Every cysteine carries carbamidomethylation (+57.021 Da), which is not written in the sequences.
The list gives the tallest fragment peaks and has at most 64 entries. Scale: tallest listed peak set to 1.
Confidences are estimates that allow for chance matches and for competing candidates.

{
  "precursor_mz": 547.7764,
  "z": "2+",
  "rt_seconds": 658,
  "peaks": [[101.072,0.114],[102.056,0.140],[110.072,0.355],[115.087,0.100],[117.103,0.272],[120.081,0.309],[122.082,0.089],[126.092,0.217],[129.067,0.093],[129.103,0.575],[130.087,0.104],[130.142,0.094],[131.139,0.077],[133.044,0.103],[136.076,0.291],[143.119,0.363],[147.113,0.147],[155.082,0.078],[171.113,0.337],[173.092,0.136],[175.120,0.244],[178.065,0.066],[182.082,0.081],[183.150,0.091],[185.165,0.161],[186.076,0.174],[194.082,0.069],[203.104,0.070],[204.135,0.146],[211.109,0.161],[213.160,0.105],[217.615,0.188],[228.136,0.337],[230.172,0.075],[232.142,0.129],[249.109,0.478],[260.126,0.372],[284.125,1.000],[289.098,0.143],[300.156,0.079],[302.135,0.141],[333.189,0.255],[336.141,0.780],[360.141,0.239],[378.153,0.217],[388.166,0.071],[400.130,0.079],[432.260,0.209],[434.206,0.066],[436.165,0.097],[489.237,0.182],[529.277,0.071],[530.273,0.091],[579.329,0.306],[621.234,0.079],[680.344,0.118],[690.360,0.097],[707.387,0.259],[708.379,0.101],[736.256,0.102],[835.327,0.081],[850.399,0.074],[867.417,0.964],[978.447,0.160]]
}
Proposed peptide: VQCQFVTGR, probability 99%
Modified residues: only the fixed ones
Calculated mass: 1093.5339 Da
Share of listed intensity explained: 33%
Measured neutral mass: 1093.538 Da
Order taken from the database: V1-Q2
Assignments:
* 175.120 = y1+
* 232.142 = y2+
* 333.189 = y3+
* 432.260 = y4+
* 579.329 = y5+
* 707.387 = y6+
* 867.417 = y7+
* 434.206 = y7++
* 228.136 = b2+
* 388.166 = b3+
* 690.360 = y6-NH3+
* 850.399 = y7-NH3+
* 978.447 = y8-NH3+
* 489.237 = y8-H2O++
* 211.109 = b2-NH3+
* 436.165 = int. CQF
* 101.072 = imm. Q
* 120.081 = imm. F
* 133.044 = imm. C(cam)
* 708.379 = y6+ isotope

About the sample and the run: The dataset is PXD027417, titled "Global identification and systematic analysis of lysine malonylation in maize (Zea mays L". The material is from Zea mays. Qualitative survey of lysine malonylation in maize young leaves. Leaf protein pooled from three plants was digested, fractionated and enriched with an anti-malonyllysine antibody, then analysed by LC-MS/MS to map malonylation sites; there is no comparison between conditions. Sample details: strain: Qingnong-11; material: young leaves; time: four-leaf stage; setting: greenhouse, 25 °C; extract: anti-malonyllysine antibody enrichment of tryptic peptides. The enzyme used for digestion was trypsin. Instrument used: Q Exactive Plus. Fragmentation used: HCD.